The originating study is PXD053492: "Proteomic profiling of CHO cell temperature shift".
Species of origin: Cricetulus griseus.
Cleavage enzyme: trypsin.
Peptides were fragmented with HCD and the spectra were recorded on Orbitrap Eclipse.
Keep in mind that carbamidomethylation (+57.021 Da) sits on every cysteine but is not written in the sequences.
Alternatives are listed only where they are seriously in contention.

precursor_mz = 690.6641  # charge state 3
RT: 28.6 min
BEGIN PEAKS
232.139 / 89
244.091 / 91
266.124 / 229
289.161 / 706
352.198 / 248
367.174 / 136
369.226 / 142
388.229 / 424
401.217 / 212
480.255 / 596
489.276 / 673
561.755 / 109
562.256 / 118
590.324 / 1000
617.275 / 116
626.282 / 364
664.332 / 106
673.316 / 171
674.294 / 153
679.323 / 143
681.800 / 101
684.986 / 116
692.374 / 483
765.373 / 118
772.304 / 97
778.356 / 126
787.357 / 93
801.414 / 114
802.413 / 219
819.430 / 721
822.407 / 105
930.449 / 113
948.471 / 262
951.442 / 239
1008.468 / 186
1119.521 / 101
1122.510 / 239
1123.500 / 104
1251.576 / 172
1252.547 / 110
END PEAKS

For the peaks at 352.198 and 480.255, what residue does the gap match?
The gap amounts to 128.057; the matching residue is glutamine (Q) at residue mass 128.059.

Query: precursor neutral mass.
Subtract 1.00728 from the m/z and multiply the result by 3: 2068.970 Da.

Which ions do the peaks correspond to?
[(232.139, "y2"), (289.161, "y3"), (388.229, "y4"), (489.276, "y5"), (590.324, "y6"), (819.430, "y8"), (948.471, "y9"), (352.198, "b3"), (480.255, "b4"), (664.332, "b6"), (822.407, "b8"), (951.442, "b9"), (1008.468, "b10"), (1122.510, "b11"), (561.755, "b11 2+"), (626.282, "b12 2+"), (801.414, "y8-H2O"), (401.217, "y8-H2O 2+"), (787.357, "y16-NH3 2+"), (617.275, "b12-H2O 2+"), (681.800, "b13-NH3 2+"), (684.986, "precursor-NH3 3+"), (244.091, "internal NE"), (266.124, "internal HQ"), (367.174, "internal THQ"), (562.256, "b11 2+ isotope")]

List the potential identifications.
ITHQPSTGEGNEQTTTVGGR
Certainty: high, 99%

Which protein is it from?
Collagen alpha-1(XII) chain (H671_4g11986, A0A061I412), residues 1868 to 1887 (shared; other genes: 1).

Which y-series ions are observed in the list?
y2, y3, y4, y5, y6, y8 and y9.